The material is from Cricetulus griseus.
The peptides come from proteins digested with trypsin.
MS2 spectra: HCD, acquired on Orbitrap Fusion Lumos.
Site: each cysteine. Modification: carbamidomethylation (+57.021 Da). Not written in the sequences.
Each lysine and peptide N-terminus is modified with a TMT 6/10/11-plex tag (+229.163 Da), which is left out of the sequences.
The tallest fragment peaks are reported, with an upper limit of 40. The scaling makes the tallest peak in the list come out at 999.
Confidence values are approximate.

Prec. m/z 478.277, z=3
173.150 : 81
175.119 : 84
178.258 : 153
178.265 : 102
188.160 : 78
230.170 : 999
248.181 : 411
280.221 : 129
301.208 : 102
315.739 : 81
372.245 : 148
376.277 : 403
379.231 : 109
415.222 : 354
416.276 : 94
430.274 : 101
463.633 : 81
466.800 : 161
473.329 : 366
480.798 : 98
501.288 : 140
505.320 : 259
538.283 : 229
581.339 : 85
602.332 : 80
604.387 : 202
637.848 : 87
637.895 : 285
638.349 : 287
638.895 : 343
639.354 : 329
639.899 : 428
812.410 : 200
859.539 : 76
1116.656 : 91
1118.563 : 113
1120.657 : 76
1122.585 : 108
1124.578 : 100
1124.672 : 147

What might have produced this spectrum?
AAERGDVEK - confident

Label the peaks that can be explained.
ion	m/z
tag ion	230.17
b1	301.21
b2	372.25
y1	376.28
b6++	415.22
b3	501.29
y2	505.32
y3	604.39
b6-NH3	812.41

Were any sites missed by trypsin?
1, located after R4.